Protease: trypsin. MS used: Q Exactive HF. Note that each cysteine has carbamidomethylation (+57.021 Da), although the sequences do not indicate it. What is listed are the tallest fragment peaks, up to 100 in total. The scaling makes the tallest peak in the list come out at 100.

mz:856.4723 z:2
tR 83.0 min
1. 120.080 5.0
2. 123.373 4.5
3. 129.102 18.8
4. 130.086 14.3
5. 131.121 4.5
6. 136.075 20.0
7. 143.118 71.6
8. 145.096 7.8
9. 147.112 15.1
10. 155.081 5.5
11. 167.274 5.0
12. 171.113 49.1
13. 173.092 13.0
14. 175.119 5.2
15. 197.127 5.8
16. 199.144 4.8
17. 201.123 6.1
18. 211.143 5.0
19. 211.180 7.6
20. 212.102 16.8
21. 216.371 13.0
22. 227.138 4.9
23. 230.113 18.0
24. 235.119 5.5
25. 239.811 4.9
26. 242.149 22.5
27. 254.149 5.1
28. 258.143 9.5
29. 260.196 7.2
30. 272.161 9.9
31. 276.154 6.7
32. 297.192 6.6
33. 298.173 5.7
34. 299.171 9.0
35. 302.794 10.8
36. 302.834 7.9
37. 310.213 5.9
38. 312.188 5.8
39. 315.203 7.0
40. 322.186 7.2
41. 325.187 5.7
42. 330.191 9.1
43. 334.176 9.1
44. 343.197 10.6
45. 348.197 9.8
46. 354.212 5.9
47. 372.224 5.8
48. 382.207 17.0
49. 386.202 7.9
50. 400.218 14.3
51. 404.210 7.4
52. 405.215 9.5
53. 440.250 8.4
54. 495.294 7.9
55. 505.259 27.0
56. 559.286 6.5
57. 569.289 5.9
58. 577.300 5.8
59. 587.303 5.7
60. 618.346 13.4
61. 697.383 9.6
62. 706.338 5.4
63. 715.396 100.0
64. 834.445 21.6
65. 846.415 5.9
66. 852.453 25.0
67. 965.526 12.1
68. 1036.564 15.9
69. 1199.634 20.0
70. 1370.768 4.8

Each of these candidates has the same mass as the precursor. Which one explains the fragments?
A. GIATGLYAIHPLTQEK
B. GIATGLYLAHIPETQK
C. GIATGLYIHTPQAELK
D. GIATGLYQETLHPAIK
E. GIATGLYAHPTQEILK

A fits best.

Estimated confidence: confident
Explained peaks:
- 129.102: y1-H2O
- 130.086: y1-NH3
- 136.075: immonium Y
- 143.118: a2
- 145.096: int. AT-CO
- 147.112: y1
- 155.081: int. AT-H2O
- 171.113: b2
- 173.092: int. AT
- 211.143: int. PL
- 212.102: int. TQ-H2O
- 230.113: int. TQ
- 235.119: int. HP
- 242.149: b3
- 254.149: int. TGL-H2O
- 258.143: y2-H2O
- 272.161: int. TGL
- 276.154: y2
- 315.203: a4
- 322.186: int. AIH
- 325.187: b4-H2O
- 334.176: int. GLY
- 343.197: b4
- 372.224: a5
- 382.207: b5-H2O
- 386.202: y3-H2O
- 400.218: b5
- 404.210: y3
- 405.215: int. GLYA
- 440.250: int. PLTQ
- 495.294: b6-H2O
- 505.259: y4
- 569.289: int. PLTQE
- 618.346: y5
- 697.383: y6-H2O
- 715.396: y6
- 834.445: y7-H2O
- 852.453: y7
- 965.526: y8
- 1036.564: y9
- 1199.634: y10